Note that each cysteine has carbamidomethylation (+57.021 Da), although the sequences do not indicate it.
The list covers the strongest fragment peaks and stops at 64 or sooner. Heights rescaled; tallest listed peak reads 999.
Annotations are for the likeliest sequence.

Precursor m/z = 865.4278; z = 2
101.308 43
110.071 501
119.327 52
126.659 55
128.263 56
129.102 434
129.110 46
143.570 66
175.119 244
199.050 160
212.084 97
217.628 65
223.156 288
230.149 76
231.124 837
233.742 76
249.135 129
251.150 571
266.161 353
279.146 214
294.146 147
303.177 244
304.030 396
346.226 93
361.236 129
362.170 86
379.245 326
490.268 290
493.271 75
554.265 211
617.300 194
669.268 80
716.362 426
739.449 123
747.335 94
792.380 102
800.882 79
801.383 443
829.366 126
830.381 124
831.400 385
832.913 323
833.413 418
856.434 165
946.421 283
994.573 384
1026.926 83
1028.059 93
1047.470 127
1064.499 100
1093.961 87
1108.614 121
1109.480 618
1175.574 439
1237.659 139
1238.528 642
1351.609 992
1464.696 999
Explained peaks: 110.071 Imm-H, 175.119 y1, 223.156 internal HL-CO, 249.135 b2-NH3, 251.150 internal HL, 266.161 b2, 303.177 y2, 361.236 b3-H2O, 379.245 b3, 617.300 y5, 716.362 y6, 792.380 y13-H2O²⁺, 801.383 y13²⁺, 831.400 y7, 946.421 y8, 1109.480 y9, 1238.528 y10, 1351.609 y11, 1464.696 y12
Top hit: KHLLEYDDVANEQR (firm, 99%)
Molecular formula: C74H116N22O26
Monoisotopic mass: 1728.8431 Da
Precursor error: -1.2 ppm
Cleavages seen: 11 of 13
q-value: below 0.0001
Protein: Protein translocase subunit SecA (secA, A0AAI8MM41)
Position in protein: 598-611
Taxon: Helicobacter cinaedi
Precursor neutral mass: 1728.841 Da
Order not fixed by the main ion series: A10-E12

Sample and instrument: Derived from Helicobacter cinaedi CCUG 18818 = ATCC BAA-847. Experimental condition: strain: ATCC BAA-847. The proteins had been digested by trypsin. The instrument in this experiment was Q Exactive HF.